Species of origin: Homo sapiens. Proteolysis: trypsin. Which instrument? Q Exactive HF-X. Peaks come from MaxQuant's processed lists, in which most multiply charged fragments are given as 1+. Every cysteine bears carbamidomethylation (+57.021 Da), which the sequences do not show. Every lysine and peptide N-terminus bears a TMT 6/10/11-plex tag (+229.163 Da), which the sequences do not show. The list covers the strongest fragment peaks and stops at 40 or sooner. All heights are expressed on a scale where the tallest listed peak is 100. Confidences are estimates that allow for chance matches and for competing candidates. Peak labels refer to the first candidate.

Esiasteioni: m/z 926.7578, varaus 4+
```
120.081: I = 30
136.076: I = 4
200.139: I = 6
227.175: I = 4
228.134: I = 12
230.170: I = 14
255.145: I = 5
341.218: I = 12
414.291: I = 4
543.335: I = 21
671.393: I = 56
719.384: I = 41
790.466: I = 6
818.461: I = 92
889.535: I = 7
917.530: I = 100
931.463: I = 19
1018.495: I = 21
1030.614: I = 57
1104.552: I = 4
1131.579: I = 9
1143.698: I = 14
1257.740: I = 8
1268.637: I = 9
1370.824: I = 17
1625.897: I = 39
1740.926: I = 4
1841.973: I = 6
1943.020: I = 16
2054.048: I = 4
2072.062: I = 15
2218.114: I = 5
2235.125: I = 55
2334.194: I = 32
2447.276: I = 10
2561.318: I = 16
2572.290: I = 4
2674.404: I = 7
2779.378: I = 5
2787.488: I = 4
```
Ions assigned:
719.384 → y6
931.463 → y8
1018.495 → y9
1131.579 → y10
1268.637 → y11
1625.897 → y12
1740.926 → y13
1841.973 → y14
1943.020 → y15
2072.062 → y16
2235.125 → y17
2334.194 → y18
2447.276 → y19
2561.318 → y20
2674.404 → y21
2787.488 → y22
414.291 → b2
543.335 → b3
671.393 → b4
818.461 → b5
917.530 → b6
1030.614 → b7
1143.698 → b8
1257.740 → b9
1370.824 → b10
255.145 → y2-NH3
2054.048 → y16-H2O
2218.114 → y17-NH3
790.466 → a5
889.535 → a6
200.139 → internal LN-CO
227.175 → internal LL
228.134 → internal LN
341.218 → internal LLN
120.081 → imm(F)
136.076 → imm(Y)
230.170 → intact tag
Candidates, best first:
1) LAEQFVLLNLVYETTDKHLSPDGQYVPR	firm
Calculated monoisotopic mass: 3703.0027 Da
Error: -0.2 ppm
Cleavages seen: 20 of 27
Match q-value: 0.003
Taxon: Homo sapiens
Order not fixed by the main ion series: L1-A2, P21-D22, G23-R28